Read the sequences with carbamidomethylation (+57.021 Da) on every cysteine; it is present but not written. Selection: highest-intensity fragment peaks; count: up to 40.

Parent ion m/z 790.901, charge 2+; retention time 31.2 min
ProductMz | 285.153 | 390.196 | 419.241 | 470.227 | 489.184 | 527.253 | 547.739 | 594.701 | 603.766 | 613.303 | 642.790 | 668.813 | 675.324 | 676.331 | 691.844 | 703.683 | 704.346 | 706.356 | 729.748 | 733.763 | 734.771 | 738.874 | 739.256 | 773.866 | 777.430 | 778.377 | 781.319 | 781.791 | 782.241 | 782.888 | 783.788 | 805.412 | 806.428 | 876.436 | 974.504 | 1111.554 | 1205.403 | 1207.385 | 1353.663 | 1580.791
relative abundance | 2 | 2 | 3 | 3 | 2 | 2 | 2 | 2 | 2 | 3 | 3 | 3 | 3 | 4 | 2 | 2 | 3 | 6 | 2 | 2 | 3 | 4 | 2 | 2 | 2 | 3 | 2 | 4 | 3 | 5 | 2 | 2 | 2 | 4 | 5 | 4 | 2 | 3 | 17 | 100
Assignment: NLGANHVVTEEELR
Certainty: confident, 99%
Not ruled out: -
Elemental formula: C66H109N21O24
Theoretical neutral mass: 1579.7954 Da
Explained intensity: 63%
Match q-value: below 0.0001
Protein's organism: Bos taurus
Precursor neutral mass: 1579.787 Da
Matched peaks:
* 285.153 = b3
* 470.227 = b5
* 613.303 = y10 2+
* 675.324 = y5
* 706.356 = b7
* 974.504 = y8
* 1111.554 = y9
* 1353.663 = y12
* 1580.791 = parent

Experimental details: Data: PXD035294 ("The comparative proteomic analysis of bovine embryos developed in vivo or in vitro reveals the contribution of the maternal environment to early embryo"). The sample originates from Bos taurus. The study compares the proteome of bovine embryos developed in vivo (recovered from superovulated, inseminated donors) with embryos produced in vitro, to assess the maternal contribution to early development. Pools of 4 grade-1 embryos at five stages (4-6 cell, 8-12 cell, morula, compact morula, blastocyst) were analysed by label-free quantitative nanoLC-MS/MS, with 3-4 pools per origin and stage. Conditions of this sample: material: pool of 4 embryos; time: 4-6 cell stage. Proteolysis was carried out with trypsin. Source instrument: timsTOF.